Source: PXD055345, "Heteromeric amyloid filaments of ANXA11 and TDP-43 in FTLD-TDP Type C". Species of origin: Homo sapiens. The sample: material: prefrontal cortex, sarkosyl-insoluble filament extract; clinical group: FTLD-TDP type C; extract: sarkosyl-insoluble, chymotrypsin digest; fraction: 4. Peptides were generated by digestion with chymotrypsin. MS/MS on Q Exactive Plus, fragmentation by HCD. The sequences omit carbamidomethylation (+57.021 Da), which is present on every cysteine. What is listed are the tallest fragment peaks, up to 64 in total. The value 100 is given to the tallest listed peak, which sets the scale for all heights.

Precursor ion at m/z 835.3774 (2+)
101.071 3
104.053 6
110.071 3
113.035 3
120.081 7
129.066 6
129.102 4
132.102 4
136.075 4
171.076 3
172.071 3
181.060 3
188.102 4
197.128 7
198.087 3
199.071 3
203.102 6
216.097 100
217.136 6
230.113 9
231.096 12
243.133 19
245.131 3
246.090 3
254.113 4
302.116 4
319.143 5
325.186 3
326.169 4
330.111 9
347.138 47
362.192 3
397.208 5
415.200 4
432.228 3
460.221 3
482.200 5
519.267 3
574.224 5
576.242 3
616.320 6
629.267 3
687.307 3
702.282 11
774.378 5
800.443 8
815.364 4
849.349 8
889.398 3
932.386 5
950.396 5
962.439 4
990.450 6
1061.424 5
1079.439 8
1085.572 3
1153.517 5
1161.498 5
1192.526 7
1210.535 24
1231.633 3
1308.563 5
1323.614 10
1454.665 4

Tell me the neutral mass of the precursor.
1668.740 Da, which is the difference m/z − 1.00728 multiplied by 2.

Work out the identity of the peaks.
132.102 -> y_1 +L; 362.192 -> y_3 +TE; 774.378 -> y_6 +HQF; 889.398 -> y_7 +D; 990.450 -> y_8 +T; 1153.517 -> y_9 +Y; 1210.535 -> y_10 +G; 1323.614 -> y_11 +L; 1454.665 -> y_12 +M; 216.097 -> b_2 +TN; 347.138 -> b_3 +M; 460.221 -> b_4 +L; 1161.498 -> b_10; 1308.563 -> b_11 +F; 243.133 -> y_2-H2O; 1192.526 -> y_10-H2O; 198.087 -> b_2-H2O; 199.071 -> b_2-NH3; 330.111 -> b_3-NH3; 188.102 -> a_2; 319.143 -> a_3; 432.228 -> a_4; 203.102 -> int. TE-CO; 217.136 -> int. ML-CO; 231.096 -> int. TE; 245.131 -> int. ML; 246.090 -> int. NM; 482.200 -> int. TDHQ; 101.071 -> imm(Q); 104.053 -> imm(M); 110.071 -> imm(H); 120.081 -> imm(F); 136.075 -> imm(Y)

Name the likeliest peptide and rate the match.
- TNMLGYTDHQFTEL	high

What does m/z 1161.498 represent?
What appears at m/z 1161.498 is b_10, namely the first 10 residues (TNMLGYTDHQ), charge 1+.

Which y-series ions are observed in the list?
y1, y3, y6, y7, y8, y9, y10, y11 and y12.